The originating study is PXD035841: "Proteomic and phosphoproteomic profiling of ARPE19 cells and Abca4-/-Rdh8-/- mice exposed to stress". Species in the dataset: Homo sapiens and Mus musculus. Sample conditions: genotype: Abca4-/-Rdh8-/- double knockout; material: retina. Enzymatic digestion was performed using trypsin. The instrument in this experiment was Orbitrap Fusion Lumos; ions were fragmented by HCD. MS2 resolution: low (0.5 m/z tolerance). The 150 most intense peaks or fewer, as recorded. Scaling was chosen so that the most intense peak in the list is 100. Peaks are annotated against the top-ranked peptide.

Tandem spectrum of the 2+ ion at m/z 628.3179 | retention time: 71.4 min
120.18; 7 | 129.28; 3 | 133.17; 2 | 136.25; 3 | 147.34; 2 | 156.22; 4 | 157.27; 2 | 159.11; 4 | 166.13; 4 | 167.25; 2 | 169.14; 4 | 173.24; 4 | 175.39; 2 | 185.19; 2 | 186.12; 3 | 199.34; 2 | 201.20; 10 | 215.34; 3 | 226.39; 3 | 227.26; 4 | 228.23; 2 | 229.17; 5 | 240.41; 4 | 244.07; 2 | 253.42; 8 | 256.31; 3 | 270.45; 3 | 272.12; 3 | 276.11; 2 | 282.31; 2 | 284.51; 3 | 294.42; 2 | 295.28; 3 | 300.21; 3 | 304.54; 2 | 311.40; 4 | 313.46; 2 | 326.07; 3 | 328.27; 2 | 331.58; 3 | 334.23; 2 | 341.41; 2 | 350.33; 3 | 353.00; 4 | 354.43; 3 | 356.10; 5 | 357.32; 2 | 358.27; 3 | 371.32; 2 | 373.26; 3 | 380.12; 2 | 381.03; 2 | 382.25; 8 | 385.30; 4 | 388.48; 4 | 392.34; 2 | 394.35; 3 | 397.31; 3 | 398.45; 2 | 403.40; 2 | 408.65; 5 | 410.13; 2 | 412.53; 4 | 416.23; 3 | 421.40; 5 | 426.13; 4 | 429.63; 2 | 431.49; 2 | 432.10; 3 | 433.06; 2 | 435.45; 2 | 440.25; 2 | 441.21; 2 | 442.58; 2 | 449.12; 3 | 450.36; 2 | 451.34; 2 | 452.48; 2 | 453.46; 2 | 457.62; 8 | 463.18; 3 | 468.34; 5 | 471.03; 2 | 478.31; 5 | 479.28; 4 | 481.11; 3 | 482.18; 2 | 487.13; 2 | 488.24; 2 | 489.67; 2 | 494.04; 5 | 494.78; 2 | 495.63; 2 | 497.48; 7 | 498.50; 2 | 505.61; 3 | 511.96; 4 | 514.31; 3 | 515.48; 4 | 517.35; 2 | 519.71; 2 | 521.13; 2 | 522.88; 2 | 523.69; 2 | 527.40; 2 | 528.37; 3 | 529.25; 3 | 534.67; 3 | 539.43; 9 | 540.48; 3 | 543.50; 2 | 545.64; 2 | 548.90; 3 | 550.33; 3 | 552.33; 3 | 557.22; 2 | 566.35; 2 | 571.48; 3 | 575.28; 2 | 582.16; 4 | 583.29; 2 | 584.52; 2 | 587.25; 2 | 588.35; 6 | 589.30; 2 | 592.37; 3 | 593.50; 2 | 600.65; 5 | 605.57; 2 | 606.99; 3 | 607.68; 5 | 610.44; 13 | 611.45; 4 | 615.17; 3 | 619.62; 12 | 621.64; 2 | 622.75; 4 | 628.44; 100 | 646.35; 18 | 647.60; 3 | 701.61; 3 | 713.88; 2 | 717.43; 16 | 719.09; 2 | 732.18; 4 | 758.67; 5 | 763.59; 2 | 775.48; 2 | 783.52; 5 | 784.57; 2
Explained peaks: y(1) = 166.13; y(5) = 478.31; y(7) = 646.35; y(8) = 717.43; b(2) = 229.17; b(4) = 397.31; b(5) = 468.34; b(6) = 539.43; b(7) = 610.44; b(7)-H2O = 592.37; a(2) = 201.20; precursor-H2O++ = 619.62; immonium F = 120.18; b(6) iso1 = 540.48; b(7) iso1 = 611.45
Top hit: DLPAAAAPAGPASF (confidence 99%)
Precursor error: -2.6 ppm
Matched intensity: 19%
Neutral mass: 1254.621 Da
Termini: one end was not made by the enzyme